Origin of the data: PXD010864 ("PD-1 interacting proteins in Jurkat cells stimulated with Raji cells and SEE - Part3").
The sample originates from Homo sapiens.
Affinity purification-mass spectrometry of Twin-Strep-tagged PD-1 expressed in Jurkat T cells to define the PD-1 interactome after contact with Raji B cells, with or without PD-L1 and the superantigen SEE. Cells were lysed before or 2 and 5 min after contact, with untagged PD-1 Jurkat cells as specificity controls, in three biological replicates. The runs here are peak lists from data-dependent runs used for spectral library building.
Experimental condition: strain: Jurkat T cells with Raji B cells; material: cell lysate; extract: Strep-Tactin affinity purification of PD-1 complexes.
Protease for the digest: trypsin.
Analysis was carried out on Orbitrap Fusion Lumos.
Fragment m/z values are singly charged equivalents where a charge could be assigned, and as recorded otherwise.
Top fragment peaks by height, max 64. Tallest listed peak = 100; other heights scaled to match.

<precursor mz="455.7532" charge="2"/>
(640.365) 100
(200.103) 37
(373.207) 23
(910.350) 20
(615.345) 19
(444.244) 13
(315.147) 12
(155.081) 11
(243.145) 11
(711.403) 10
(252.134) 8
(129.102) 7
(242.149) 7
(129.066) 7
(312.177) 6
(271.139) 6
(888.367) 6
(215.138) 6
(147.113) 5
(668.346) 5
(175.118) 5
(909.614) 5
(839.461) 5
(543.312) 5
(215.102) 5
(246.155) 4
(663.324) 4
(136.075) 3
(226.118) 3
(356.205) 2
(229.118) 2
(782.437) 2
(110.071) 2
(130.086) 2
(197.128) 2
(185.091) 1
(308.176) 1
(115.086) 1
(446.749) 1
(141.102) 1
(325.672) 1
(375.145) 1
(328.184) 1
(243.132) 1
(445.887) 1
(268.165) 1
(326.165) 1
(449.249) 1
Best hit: AGAAPVAPEK
Confidence: 99%
Next best: nothing close
Error: -0.1 ppm
Source protein: Rho guanine nucleotide exchange factor 2 (ARHGEF2, Q92974)
Position in protein: 790-799
Neutral mass: 909.492 Da
Order not fixed by the main ion series: P8-E9
Annotated peaks:
129.066	b2
129.102	y1-H2O
130.086	y1-NH3
147.113	y1
197.128	int(PV)
200.103	b3
243.145	a4
268.165	int(APV)
271.139	b4
356.205	y7^2
373.207	y3
444.244	y4
446.749	precursor-H2O^2
449.249	b6-H2O
543.312	y5
640.365	y6
711.403	y7
782.437	y8
839.461	y9